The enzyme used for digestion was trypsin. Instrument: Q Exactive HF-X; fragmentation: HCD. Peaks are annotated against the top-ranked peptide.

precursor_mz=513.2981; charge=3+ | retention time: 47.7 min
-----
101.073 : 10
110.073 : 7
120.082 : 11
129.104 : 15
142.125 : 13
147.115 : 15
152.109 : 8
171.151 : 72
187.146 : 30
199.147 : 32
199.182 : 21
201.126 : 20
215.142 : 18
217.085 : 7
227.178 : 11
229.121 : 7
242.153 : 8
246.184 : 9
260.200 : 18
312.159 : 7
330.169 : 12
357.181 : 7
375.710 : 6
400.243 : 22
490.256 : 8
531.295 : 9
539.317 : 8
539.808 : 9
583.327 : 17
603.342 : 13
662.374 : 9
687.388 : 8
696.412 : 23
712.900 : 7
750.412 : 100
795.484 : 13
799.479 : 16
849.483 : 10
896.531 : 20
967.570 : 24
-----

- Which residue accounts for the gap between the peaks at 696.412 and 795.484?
  A difference of 99.072 is observed; it matches valine (V), residue mass 99.068.

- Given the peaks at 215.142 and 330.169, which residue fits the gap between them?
  The separation is 115.027, consistent with aspartate (D) at residue mass 115.027.

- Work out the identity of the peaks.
  147.115	y1 +K
260.200	y2 +I
583.327	y5 +AHD
696.412	y6 +L
795.484	y7 +V
896.531	y8 +T
967.570	y9 +A
662.374	y12++ +DLQ
712.900	y13++ +T
215.142	b2 +LT
330.169	b3 +D
129.104	y1-H2O
539.317	y10-H2O++
539.808	y10-NH3++
312.159	b3-H2O
687.388	b13-H2O++
187.146	a2
357.181	int(DLQ)
101.073	imm. Q
110.073	imm. H

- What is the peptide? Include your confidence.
    LTDLQATVLAHDIK (firm)

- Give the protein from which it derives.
  Ribonuclease Y (rny, A0AB35FX95, Leuconostoc gelidum), residues 477 to 490; it is shared, with other genes numbering 1.

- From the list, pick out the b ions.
  b2 and b3.

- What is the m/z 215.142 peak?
  m/z 215.142 is assigned as b2, that is, the first 2 residues (LT), charge 1+.

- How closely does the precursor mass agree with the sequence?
  With a calculated m/z of 513.2910, the error comes to +13.8 ppm.